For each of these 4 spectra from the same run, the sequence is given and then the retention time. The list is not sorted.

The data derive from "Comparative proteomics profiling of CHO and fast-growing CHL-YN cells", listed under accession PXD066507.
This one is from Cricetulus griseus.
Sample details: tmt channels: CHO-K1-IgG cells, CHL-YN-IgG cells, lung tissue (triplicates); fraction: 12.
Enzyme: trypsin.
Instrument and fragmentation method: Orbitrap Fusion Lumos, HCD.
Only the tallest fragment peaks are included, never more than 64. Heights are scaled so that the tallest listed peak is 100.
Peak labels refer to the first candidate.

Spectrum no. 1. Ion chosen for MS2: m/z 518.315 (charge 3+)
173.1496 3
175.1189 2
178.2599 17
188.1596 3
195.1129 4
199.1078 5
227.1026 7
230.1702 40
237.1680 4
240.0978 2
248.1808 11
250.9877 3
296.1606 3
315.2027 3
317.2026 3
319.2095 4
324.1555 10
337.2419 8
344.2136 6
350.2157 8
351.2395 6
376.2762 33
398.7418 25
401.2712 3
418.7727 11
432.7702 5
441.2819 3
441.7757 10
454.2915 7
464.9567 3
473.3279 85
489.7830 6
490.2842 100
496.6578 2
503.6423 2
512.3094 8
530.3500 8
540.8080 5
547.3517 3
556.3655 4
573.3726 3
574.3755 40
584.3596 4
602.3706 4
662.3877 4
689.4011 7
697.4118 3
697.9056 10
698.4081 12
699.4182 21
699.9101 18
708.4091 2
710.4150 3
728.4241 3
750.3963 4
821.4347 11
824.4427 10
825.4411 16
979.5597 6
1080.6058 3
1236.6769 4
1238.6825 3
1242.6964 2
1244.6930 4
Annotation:
376.2762  y1
473.3279  y2
237.1680  y2^2+
574.3755  y3
689.4011  y4
344.2136  b1
351.2395  b2^2+
432.7702  b3^2+
979.5597  b4
490.2842  b4^2+
1080.6058  b5
540.8080  b5^2+
556.3655  y3-18
512.3094  precursor-18^3+
199.1078  internal TP
230.1702  intact tag
Top candidate: [+229.1629]-NK[+229.1629]YN[+0.9840]TPK[+229.1629]
Certainty: 99%
Recorded at 30.2 min

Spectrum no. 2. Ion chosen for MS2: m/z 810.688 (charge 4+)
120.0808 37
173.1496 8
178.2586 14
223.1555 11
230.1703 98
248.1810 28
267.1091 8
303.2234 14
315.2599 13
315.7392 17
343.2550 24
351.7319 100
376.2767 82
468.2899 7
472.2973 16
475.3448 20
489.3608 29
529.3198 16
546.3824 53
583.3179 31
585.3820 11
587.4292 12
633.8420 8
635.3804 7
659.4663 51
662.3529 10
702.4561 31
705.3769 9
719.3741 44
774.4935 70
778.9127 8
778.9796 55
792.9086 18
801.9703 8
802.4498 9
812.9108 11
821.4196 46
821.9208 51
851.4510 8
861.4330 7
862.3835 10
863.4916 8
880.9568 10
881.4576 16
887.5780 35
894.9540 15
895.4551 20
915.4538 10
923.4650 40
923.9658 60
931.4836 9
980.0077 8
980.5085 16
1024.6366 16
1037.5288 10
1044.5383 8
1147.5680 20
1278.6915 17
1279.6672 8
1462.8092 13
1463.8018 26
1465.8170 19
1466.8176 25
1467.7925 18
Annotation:
376.2767  y1
489.3608  y2
546.3824  y3
659.4663  y4
774.4935  y5
887.5780  y6
1024.6366  y7
587.4292  b1
702.4561  b2
351.7319  b2^2+
583.3179  b6^2+
633.8420  b7^2+
662.3529  b8^2+
719.3741  b9^2+
792.9086  b10^2+
821.4196  b11^2+
894.9540  b12^2+
923.4650  b13^2+
980.0077  b14^2+
812.9108  b11-17^2+
267.1091  internal EH
120.0808  imm(F)
230.1703  intact tag
821.9208  b11^2+ iso1
895.4551  b12^2+ iso1
923.9658  b13^2+ iso1
980.5085  b14^2+ iso1
Top candidate: [+229.1629]-K[+229.1629]N[+0.9840]NFSDTGNFGFGIQEHIDLGIK[+229.1629]
Certainty: 99%
Recorded at 66.5 min

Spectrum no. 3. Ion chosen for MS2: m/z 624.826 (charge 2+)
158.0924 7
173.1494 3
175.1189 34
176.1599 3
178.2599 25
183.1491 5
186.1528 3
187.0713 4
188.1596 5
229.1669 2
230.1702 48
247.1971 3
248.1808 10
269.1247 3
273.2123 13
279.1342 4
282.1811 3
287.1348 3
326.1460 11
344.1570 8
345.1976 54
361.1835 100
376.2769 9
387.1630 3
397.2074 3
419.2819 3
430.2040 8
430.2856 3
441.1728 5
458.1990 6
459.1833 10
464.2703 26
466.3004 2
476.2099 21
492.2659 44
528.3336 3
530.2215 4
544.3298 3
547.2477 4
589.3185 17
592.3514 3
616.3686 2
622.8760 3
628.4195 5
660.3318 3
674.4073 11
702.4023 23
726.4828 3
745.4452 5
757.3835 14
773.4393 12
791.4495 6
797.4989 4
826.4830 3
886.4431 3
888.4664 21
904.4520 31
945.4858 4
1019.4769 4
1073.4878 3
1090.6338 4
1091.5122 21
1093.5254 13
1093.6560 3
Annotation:
175.1189  y1
361.1835  y3
476.2099  y4
547.2477  y5
660.3318  y6
757.3835  y7
904.4520  y8
345.1976  b1
492.2659  b2
589.3185  b3
702.4023  b4
773.4393  b5
888.4664  b6
945.4858  b7
158.0924  y1-17
287.1348  y2-17
344.1570  y3-17
458.1990  y4-18
459.1833  y4-17
530.2215  y5-17
886.4431  y8-18
464.2703  a2
674.4073  a4
745.4452  a5
187.0713  internal AN[+0.9840]
282.1811  internal PIA
397.2074  internal PIAN[+0.9840]
230.1702  intact tag
Top candidate: [+229.1629]-DFPIAN[+0.9840]GER
Certainty: 99%
Recorded at 47.2 min

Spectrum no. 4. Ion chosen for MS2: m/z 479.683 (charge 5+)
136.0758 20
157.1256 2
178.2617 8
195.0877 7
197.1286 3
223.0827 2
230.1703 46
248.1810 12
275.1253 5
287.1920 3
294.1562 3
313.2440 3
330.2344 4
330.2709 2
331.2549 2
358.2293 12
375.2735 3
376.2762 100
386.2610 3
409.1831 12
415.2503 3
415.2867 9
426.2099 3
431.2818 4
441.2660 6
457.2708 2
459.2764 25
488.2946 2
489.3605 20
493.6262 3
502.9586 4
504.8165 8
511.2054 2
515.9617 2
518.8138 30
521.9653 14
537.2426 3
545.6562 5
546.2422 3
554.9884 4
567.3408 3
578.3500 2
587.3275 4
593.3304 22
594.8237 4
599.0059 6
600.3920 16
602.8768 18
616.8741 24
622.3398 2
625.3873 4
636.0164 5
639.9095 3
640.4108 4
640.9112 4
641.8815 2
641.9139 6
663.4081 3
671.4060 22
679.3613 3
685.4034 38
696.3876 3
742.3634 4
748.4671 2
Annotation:
376.2762  y1
489.3605  y2
287.1920  b1
358.2293  b2
459.2764  b3
622.3398  b4
679.3613  b5
518.8138  b6^2+
567.3408  b7^2+
616.8741  b8^2+
685.4034  b9^2+
457.2708  b9^3+
502.9586  b10^3+
521.9653  b11^3+
554.9884  b12^3+
593.3304  b13^3+
636.0164  b14^3+
600.3920  y3-17
441.2660  b3-18
330.2344  a2
431.2818  a3
195.0877  internal HG
197.1286  internal PV
275.1253  internal HH
294.1562  internal HGV
409.1831  internal HGVN[+0.9840]
415.2867  internal GK[+229.1629]
578.3500  internal YGK[+229.1629]
136.0758  imm(Y)
230.1703  intact tag
Top candidate: [+229.1629]-GATYGK[+229.1629]PVHHGVN[+0.9840]QLK[+229.1629]
Certainty: 85%
Recorded at 35.1 min